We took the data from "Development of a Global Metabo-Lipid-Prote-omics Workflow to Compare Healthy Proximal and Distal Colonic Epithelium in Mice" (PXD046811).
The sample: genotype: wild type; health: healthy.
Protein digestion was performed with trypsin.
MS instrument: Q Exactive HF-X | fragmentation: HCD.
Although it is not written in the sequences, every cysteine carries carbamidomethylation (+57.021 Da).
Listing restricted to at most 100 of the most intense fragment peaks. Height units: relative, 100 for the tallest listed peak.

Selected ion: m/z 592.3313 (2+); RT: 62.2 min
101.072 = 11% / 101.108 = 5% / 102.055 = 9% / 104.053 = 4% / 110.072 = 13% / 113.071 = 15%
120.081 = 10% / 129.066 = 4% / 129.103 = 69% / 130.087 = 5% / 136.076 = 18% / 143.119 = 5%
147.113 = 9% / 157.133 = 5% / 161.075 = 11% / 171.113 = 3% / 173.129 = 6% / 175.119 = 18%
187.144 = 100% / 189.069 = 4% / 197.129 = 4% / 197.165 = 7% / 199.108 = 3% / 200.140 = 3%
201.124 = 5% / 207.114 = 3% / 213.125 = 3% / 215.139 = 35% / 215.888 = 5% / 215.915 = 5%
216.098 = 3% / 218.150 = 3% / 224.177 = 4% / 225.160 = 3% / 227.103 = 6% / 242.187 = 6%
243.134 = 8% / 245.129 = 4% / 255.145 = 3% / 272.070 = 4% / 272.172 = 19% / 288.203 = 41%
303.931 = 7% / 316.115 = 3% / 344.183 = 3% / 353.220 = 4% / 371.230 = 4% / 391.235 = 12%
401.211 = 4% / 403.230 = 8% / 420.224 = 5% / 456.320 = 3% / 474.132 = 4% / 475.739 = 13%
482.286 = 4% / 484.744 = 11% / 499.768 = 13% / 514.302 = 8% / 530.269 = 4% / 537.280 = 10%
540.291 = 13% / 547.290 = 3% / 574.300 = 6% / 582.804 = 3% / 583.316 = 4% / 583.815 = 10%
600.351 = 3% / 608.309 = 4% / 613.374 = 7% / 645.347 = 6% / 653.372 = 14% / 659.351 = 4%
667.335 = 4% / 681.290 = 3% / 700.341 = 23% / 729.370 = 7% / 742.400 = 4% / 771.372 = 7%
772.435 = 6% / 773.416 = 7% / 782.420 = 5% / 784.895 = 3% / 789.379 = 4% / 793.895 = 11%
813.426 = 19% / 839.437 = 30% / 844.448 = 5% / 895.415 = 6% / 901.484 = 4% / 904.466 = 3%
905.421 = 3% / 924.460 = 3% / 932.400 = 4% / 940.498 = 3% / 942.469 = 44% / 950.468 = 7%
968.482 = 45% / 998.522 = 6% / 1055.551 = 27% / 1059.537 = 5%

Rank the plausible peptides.
KLEIYFQSR
Posterior probability: 0.90

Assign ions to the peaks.
101.072 Imm-Q, 101.108 a1, 102.055 Imm-E, 120.081 Imm-F, 136.076 Imm-Y, 175.119 y1, 224.177 b2-H2O, 225.160 b2-NH3, 242.187 b2, 353.220 b3-H2O, 371.230 b3, 537.280 y4, 583.815 prec-NH3(2+), 700.341 y5, 813.426 y6, 924.460 y7-H2O, 942.469 y7, 1055.551 y8
Probably mixed in: TLEGELHDLR, charge 2, m/z 591.81; its peaks: 215.139 b2, 288.203 y2, 344.183 b3, 403.230 y3, 540.291 y4, 653.372 y5, 782.420 y6, 839.437 y7, 895.415 b8, 968.482 y8